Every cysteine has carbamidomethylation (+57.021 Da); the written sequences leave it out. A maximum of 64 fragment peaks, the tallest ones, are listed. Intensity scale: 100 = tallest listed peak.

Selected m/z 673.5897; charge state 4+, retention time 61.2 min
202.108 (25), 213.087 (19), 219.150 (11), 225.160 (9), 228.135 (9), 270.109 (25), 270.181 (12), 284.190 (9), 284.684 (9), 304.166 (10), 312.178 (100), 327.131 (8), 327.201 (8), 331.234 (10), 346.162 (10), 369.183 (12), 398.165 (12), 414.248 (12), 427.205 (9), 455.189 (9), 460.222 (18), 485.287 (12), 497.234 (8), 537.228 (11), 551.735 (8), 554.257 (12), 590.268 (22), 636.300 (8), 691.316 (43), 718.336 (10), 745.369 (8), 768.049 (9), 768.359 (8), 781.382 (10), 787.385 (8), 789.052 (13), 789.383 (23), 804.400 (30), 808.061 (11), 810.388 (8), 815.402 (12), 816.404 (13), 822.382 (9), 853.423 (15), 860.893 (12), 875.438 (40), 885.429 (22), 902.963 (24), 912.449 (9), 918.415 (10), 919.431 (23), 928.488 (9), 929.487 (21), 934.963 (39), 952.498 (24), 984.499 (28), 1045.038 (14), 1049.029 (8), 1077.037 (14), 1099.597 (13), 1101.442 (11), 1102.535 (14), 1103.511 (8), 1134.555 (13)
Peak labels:
312.18  y2+ +HR
427.21  y3+ +D
590.27  y4+ +Y
691.32  y5+ +T
346.16  y5++
804.40  y6+ +L
875.44  y7+ +A
885.43  y14++
934.96  y15++ +V
984.50  y16++ +V
1077.04  y18++ +GQ
1134.56  y19++ +D
789.05  y20+++ +P
808.06  y21+++ +G
270.18  b3+ +AVV
327.20  b4+ +G
853.42  y14-CH4SO++
902.96  y15-CH4SO++
952.50  y16-CH4SO++
1045.04  y18-CH4SO++
213.09  PD internal
228.14  QV internal
270.11  GPD internal
327.13  GPDG internal
398.17  PDGQ internal
497.23  PDGQV internal
789.38  y20+++ M+1
Putative peptide: AVVGPDGQVVARPM[+15.9949]M[+15.9949]YLALTYDHR
Match confidence: high
Chemical formula: C118H187N33O35S2 | Precursor mass error: -0.4 ppm | Share of listed intensity explained: 59% | Cleavages seen: 13 of 23 | Species: Ectocarpus siliculosus | Precursor neutral mass: 2690.330 Da

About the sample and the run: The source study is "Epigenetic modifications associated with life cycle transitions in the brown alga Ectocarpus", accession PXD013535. The sample was sourced from Ectocarpus siliculosus. Experimental condition: strain: Ec32; material: histones from isolated nuclei; extract: acid-extracted histones, SDS-PAGE gel band, protease digest. Cleavage enzyme: trypsin. Note that the data were acquired on Q Exactive HF-X with HCD fragmentation.